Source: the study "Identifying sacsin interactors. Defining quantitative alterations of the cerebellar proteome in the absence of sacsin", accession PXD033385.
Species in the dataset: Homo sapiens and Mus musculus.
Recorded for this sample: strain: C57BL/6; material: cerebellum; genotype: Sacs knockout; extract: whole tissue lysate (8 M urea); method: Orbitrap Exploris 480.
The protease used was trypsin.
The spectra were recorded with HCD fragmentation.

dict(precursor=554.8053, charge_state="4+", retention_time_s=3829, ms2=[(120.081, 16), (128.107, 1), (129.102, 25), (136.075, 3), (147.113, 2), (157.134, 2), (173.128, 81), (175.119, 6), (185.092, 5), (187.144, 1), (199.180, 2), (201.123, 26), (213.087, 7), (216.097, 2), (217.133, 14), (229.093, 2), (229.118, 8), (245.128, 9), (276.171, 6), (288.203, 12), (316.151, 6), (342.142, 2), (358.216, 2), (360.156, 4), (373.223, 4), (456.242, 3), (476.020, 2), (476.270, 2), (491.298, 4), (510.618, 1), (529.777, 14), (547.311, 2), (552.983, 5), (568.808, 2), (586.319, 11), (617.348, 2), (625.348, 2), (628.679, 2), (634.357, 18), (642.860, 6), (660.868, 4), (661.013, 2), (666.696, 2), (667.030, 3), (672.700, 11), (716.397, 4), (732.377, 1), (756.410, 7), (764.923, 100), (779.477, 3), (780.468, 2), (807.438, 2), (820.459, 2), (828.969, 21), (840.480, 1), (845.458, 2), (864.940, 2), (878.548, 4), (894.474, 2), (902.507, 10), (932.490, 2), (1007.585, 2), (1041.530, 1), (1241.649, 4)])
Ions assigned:
- 175.12: y1
- 288.20: y2
- 456.24: y7²⁺
- 529.78: y8²⁺
- 586.32: y9²⁺
- 642.86: y10²⁺
- 716.40: y11²⁺
- 764.92: y12²⁺
- 828.97: y13²⁺
- 552.98: y13³⁺
- 902.51: y14²⁺
- 634.36: y15³⁺
- 476.02: y15⁴⁺
- 672.70: y16³⁺
- 201.12: b2
- 316.15: b3
- 932.49: b8
- 1041.53: y8-NH3
- 756.41: y12-NH3²⁺
- 820.46: y13-NH3²⁺
- 173.13: a2
- 185.09: DP-CO internal
- 213.09: DP internal
- 217.13: PF-CO internal
- 229.12: LD internal
- 245.13: PF internal
- 276.17: FK internal
- 360.16: DPF internal
- 373.22: PFK internal
- 617.35: PFKPF internal
- 120.08: imm. F
- 476.27: y15⁴⁺ 13C
Best hit: SLDPFKPFIIFSNRHEIR
Assignment confidence: firm, 99%
Mods: none | Formula: C104H158N28O26 | Precursor mass error: +0.9 ppm | Bonds covered: 12 of 17 | Neutral mass: 2215.192 Da | Residues whose order the peaks leave open: S1-L2, S12-E16